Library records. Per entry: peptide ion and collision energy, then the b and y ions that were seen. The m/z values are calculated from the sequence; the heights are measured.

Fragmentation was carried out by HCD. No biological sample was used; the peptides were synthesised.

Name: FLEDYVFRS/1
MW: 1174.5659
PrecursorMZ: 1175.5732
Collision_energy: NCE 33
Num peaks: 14
261.160 20 b2
262.151 10 y2
390.202 7 b3
409.219 8 y3
505.229 29 b4
508.288 5 y4
668.293 15 b5
671.351 100 y5
767.361 6 b6
786.378 23 y6
914.429 1 b7
915.421 2 y7
1028.505 2 y8
1070.531 11 b8

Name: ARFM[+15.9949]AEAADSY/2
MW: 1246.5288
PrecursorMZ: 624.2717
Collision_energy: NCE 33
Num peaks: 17
182.081 100 y1
228.146 6 b2
269.113 76 y2
297.147 2 b5++
361.668 14 b6++
375.214 2 b3
384.140 3 y3
397.187 16 b7++
432.705 4 b8++
490.219 2 b9++
522.249 15 b4
593.286 20 b5
722.329 64 b6
793.366 63 b7
864.403 51 b8
979.430 81 b9
1066.462 22 b10

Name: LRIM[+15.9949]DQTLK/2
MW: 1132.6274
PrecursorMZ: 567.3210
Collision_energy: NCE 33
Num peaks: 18
147.113 100 y1
260.197 45 y2
270.192 12 b2
323.173 8 b5++
361.245 14 y3
383.277 5 b3
387.202 14 b6++
437.726 27 b7++
489.303 37 y4
494.268 3 b8++
530.312 20 b4
604.330 8 y5
645.339 67 b5
751.365 4 y6
773.397 35 b6
864.450 11 y7
874.445 84 b7
987.529 36 b8

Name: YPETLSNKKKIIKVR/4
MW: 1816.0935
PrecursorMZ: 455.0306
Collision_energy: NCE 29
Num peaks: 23
175.119 5 y1
258.187 1 y4++
261.123 5 b2
274.187 5 y2
314.729 2 y5++
378.776 5 y6++
402.282 11 y3
405.275 4 y10+++
442.824 7 y7++
442.970 4 y11+++
476.652 12 y12+++
506.871 4 y8++
515.366 10 y4
519.666 17 y13+++
552.017 100 y14+++
563.893 4 y9++
607.409 11 y10++
628.450 7 y5
663.951 6 y11++
714.475 20 y12++
756.545 5 y6
778.996 10 y13++
884.640 1 y7

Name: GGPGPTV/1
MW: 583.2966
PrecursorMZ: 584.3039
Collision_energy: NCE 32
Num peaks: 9
212.103 8 b3
219.134 4 y2
269.124 17 b4
316.187 66 y3
366.177 9 b5
373.208 12 y4
467.225 11 b6
470.261 100 y5
527.282 6 y6